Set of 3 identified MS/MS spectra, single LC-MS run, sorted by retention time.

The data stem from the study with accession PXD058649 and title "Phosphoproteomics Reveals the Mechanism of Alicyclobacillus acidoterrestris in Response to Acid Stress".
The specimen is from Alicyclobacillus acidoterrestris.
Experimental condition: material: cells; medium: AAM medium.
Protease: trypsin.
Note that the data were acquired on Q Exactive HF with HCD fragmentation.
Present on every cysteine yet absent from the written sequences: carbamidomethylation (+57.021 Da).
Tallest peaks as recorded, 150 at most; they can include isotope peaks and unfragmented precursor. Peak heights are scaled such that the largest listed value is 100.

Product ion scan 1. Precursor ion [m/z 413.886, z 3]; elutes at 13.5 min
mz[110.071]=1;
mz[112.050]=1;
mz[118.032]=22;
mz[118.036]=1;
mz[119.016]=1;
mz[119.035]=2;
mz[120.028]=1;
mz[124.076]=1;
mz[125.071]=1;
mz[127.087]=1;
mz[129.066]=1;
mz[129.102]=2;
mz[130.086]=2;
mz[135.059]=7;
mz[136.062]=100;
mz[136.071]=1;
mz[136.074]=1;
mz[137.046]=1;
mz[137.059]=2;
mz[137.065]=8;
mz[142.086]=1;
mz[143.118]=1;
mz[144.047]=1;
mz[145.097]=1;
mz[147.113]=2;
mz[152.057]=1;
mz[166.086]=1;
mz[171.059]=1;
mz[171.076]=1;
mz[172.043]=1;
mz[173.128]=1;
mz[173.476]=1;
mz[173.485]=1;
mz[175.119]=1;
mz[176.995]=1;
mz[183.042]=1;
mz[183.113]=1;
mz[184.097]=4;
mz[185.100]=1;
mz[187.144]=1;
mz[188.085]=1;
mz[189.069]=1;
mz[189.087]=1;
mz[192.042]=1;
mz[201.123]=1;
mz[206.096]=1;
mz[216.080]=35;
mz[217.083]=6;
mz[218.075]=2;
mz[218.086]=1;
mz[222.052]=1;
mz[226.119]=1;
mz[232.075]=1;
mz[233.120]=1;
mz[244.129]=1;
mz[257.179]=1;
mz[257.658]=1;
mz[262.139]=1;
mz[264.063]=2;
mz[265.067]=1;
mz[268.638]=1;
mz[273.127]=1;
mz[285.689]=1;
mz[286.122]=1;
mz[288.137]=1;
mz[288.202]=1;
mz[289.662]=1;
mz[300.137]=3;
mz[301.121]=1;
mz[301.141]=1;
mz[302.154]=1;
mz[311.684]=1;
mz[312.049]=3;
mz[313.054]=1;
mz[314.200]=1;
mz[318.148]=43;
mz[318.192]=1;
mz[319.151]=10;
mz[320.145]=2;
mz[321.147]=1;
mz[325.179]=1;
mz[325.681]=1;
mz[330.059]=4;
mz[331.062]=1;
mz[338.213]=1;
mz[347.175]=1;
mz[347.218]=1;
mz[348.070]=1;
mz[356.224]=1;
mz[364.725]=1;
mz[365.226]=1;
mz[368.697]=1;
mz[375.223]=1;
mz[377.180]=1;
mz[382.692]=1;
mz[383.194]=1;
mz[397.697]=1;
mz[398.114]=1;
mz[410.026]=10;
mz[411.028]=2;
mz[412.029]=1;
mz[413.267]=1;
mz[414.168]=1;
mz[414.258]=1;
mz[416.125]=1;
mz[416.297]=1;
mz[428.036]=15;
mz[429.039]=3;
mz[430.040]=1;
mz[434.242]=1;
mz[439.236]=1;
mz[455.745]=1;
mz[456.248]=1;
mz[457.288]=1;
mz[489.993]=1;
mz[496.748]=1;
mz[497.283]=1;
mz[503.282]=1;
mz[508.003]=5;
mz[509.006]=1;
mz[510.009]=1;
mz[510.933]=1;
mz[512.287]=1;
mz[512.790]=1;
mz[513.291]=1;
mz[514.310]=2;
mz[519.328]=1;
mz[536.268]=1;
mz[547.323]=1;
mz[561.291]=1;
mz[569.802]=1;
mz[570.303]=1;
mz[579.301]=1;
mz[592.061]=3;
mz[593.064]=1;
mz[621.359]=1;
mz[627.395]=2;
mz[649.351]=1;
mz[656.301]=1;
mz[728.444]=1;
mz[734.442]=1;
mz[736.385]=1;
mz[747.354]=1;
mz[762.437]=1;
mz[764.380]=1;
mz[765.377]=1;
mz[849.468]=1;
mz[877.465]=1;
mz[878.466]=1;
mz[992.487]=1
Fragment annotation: immonium H at 110.071; y1-H2O at 129.102; y1-NH3 at 130.086; y1 at 147.113; a2 at 189.087; y2-H2O at 244.129; y2 at 262.139; y3 at 375.223; b7++ at 397.697; y8++ at 455.745; y8++ isotope at 456.248; y9-H2O++ at 503.282; y9++ at 512.287; y9++ isotope at 512.790; y9++ 2nd isotope at 513.291; y10-NH3++ at 561.291; y10++ at 569.802; y10++ isotope at 570.303
Best hit: TDIGRHNALDK 90%
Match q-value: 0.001; Measured neutral mass: 1238.636 Da

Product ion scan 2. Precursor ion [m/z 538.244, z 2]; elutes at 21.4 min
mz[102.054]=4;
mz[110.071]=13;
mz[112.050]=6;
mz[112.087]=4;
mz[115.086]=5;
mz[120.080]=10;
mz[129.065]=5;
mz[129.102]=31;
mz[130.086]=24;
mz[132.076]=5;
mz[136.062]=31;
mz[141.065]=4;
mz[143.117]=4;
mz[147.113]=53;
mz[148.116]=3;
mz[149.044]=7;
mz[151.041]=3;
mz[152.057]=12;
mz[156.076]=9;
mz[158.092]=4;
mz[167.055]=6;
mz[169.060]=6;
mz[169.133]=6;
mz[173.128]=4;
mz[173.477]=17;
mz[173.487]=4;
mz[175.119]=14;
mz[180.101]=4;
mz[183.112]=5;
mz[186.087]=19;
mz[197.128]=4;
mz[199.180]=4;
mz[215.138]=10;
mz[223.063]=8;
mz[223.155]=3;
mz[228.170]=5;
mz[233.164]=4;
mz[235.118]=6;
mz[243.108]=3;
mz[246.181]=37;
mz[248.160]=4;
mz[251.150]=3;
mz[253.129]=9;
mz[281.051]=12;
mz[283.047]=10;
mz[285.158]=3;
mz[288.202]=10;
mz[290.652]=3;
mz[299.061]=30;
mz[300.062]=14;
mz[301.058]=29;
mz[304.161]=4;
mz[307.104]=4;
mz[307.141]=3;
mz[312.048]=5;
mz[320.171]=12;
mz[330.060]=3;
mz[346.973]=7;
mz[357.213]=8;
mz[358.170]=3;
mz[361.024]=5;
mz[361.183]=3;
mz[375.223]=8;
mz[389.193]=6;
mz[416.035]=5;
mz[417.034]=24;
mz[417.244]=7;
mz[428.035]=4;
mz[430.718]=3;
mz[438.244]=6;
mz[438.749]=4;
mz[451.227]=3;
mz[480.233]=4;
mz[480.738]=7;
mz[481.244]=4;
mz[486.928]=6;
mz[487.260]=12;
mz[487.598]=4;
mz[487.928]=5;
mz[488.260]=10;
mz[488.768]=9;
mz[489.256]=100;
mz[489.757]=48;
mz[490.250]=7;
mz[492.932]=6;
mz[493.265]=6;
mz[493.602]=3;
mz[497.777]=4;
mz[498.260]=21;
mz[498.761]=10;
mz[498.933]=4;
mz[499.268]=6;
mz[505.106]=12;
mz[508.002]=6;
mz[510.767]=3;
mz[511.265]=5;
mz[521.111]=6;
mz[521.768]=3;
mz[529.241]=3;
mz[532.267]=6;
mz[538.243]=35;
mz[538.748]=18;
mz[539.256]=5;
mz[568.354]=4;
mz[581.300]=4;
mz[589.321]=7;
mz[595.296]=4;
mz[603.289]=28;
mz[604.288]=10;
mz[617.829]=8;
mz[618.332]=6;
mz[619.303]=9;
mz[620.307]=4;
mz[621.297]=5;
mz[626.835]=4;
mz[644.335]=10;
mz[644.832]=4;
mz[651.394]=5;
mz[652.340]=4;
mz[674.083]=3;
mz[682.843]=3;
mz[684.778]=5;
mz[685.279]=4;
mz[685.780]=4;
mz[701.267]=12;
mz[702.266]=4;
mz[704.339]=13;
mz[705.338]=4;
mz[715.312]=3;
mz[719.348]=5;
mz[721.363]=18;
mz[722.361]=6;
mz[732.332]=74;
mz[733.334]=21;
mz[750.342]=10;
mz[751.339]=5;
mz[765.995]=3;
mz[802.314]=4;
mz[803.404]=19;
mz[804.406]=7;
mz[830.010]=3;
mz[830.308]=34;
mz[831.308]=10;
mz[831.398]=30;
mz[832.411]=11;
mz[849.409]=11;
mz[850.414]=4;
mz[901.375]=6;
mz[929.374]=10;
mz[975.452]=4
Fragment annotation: immonium E at 102.054; immonium R-NH3 at 112.087; y1-H2O at 129.102; y1-NH3 at 130.086; y1 at 147.113; y1 isotope at 148.116; y2-H2O at 228.170; y2 at 246.181; b2 at 320.171; y3-H2O at 357.213; y3 at 375.223; b3-H3PO4 at 389.193; prec-H3PO4++ at 489.256; prec-H3PO4++ isotope at 489.757; y4 at 490.250; prec-H2O++ at 529.241; prec++ at 538.243; prec++ isotope at 538.748; y5 at 589.321; b5-H3PO4 at 603.289; b5-H3PO4 isotope at 604.288; b5 at 701.267; b5 isotope at 702.266; b6-H3PO4 at 732.332; b6-H3PO4 isotope at 733.334; a6 at 802.314; b6 at 830.308; b6 isotope at 831.308; b7-H3PO4 at 831.398; y7-H2O at 901.375; b7 at 929.374
Best hit: RYS[Phospho]VDEVK 99%
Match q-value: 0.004; Measured neutral mass: 1074.473 Da

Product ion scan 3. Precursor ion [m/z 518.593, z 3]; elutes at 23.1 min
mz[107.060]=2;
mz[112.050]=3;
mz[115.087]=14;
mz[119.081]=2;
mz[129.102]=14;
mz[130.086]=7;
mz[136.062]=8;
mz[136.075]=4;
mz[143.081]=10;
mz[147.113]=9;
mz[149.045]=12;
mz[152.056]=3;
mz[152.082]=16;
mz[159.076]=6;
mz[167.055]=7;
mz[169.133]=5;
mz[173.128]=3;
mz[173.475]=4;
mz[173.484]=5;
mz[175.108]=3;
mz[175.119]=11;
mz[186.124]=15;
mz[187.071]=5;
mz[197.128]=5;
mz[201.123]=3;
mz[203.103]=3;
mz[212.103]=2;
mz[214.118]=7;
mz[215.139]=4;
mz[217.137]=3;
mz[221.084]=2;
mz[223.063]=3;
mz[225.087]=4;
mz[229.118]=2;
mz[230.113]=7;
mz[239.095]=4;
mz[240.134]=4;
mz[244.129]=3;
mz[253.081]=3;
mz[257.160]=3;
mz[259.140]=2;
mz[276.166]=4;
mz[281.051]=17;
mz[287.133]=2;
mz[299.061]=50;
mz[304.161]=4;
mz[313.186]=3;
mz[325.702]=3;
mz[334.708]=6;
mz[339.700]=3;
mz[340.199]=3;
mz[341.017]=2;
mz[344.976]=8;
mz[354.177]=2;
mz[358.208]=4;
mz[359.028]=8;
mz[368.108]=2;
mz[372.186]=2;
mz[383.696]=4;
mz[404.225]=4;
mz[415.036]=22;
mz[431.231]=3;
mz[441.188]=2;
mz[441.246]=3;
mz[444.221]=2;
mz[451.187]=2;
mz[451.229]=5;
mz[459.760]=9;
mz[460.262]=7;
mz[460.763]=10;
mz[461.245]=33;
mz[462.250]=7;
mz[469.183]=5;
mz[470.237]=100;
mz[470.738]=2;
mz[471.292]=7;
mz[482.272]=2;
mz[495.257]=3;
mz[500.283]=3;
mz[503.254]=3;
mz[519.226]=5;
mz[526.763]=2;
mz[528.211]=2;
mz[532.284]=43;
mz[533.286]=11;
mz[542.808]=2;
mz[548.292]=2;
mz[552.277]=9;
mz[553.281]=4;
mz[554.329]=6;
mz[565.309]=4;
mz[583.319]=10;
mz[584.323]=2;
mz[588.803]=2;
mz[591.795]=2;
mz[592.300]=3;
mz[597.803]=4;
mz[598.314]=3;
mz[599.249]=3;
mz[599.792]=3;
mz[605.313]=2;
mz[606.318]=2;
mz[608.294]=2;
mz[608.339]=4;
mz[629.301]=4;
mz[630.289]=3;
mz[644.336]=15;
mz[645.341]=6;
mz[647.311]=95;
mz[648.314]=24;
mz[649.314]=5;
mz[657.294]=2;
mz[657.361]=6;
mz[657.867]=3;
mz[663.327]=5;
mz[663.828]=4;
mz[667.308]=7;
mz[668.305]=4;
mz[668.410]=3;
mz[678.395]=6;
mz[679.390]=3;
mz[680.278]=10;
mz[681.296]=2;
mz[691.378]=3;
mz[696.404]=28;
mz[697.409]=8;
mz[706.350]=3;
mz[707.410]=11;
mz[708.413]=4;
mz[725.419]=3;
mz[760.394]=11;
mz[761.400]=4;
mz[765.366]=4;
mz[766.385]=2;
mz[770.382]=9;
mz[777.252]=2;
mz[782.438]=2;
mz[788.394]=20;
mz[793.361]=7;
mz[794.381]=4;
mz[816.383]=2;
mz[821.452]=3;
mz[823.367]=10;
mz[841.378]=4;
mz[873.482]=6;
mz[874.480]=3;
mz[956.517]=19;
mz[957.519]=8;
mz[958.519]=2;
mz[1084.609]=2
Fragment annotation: a2 at 115.087; b2 at 143.081; y1 at 175.119; b3 at 244.129; y2-NH3 at 259.140; y2 at 276.166; int. GQT at 287.133; int. TQK-H2O at 340.199; b4-H2O at 354.177; int. TQK at 358.208; b4 at 372.186; y3 at 404.225; y4-NH3 at 444.221; y4 at 461.245; y4 isotope at 462.250; b5-H2O at 482.272; b5 at 500.283; y5 at 532.284; y5 isotope at 533.286; y10-H3PO4++ at 542.808; b6-H3PO4 at 583.319; b6-H3PO4 isotope at 584.323; y10++ at 591.795; y10++ isotope at 592.300; y6-H2O at 629.301; y6-NH3 at 630.289; y6 at 647.311; y6 isotope at 648.314; y6 2nd isotope at 649.314; y12-H3PO4++ at 657.361; y12-H3PO4++ isotope at 657.867; b6 at 681.296; b7-H3PO4 at 696.404; b7-H3PO4 isotope at 697.409; y12++ at 706.350; y7 at 760.394; y7 isotope at 761.400; a7 at 766.385; b7 at 794.381; y8 at 873.482; y8 isotope at 874.480; y9-H3PO4 at 956.517; y9-H3PO4 isotope at 957.519; y9-H3PO4 2nd isotope at 958.519; y10-H3PO4 at 1084.609
Best hit: AATQKT[Phospho]LIDAGQTR 98%
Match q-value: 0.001; Measured neutral mass: 1552.757 Da